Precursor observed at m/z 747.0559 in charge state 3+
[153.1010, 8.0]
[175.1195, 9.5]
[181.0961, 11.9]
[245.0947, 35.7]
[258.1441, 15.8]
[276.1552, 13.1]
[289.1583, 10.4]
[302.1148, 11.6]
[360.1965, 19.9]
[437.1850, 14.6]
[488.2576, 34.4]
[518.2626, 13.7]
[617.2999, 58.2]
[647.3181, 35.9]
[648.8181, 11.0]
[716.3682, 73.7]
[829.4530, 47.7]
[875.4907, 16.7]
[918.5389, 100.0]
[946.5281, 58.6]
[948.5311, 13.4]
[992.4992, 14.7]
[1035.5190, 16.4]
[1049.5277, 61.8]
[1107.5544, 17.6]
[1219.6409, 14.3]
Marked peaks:
y1 175.1195
y3 289.1583
y4 360.1965
y5 488.2576
y6 617.2999
y7 716.3682
y8 829.4530
y9 992.4992
y10 1049.5277
y12 2+ 647.3181
b7 875.4907
b8 946.5281
a8 918.5389
int(PM[Oxidation]) 245.0947
int(PM[Oxidation]G) 302.1148
Putative IDs: {"LRLLYESAPM[Oxidation]GYLVEQAGGR": "confident"}
Chemical formula: C99H159N27O30S; Error: -0.4 ppm; Bonds covered: 11 of 19; Precursor neutral mass: 2238.146 Da

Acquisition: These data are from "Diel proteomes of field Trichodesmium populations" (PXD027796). Proteins were subjected to digestion with trypsin. Note that the instrument was Q Exactive HF.